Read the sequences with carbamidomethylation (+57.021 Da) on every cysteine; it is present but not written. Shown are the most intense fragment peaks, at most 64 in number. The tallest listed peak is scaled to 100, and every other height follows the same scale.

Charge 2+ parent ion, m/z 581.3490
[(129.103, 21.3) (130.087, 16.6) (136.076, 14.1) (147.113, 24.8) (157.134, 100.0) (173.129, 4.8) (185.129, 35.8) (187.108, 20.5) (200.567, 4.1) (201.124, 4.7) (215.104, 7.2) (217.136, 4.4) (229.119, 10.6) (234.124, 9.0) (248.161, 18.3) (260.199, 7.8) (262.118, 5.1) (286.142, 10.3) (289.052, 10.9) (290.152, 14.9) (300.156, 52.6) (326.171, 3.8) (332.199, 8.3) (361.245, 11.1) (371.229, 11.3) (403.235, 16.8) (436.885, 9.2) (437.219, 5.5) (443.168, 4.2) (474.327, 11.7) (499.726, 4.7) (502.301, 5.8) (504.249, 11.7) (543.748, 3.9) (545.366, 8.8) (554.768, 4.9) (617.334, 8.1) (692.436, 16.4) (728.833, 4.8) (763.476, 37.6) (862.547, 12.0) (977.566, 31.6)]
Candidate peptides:
1. ALDVAFALITK | 99%
Modifications: none; Calculated mass: 1160.6805 Da; Precursor mass error: +2.5 ppm; Share of listed intensity explained: 79%
Labelled peaks:
[(129.103, 21.3) [y1-18] (130.087, 16.6) [y1-17] (136.076, 14.1) [n/a] (147.113, 24.8) [y1] (157.134, 100.0) [a2] (173.129, 4.8) [n/a] (185.129, 35.8) [b2] (187.108, 20.5) [int(DV-28)] (200.567, 4.1) [n/a] (201.124, 4.7) [int(LD-28)] (215.104, 7.2) [int(DV)] (217.136, 4.4) [n/a] (229.119, 10.6) [int(LD)] (234.124, 9.0) [n/a] (248.161, 18.3) [y2] (260.199, 7.8) [n/a] (262.118, 5.1) [n/a] (286.142, 10.3) [int(DVA)] (289.052, 10.9) [n/a] (290.152, 14.9) [int(AFA)] (300.156, 52.6) [b3] (326.171, 3.8) [n/a] (332.199, 8.3) [int(FAL)] (361.245, 11.1) [y3] (371.229, 11.3) [n/a] (403.235, 16.8) [int(AFAL)] (436.885, 9.2) [n/a] (437.219, 5.5) [n/a] (443.168, 4.2) [n/a] (474.327, 11.7) [y4] (499.726, 4.7) [n/a] (502.301, 5.8) [n/a] (504.249, 11.7) [n/a] (543.748, 3.9) [n/a] (545.366, 8.8) [y5] (554.768, 4.9) [n/a] (617.334, 8.1) [b6] (692.436, 16.4) [y6] (728.833, 4.8) [n/a] (763.476, 37.6) [y7] (862.547, 12.0) [y8] (977.566, 31.6) [y9]]

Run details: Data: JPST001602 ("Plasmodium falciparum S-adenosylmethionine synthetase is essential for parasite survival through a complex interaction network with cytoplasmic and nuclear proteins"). Recorded for this sample: organism: Plasmodium falciparum; strain: NF54; extract: streptavidin pull-down of biotinylated proteins; method: nanoLC-MS/MS Orbitrap Exploris 480 DDA positive mode. The peptides result from digestion with trypsin. The peptide ions were fragmented by HCD.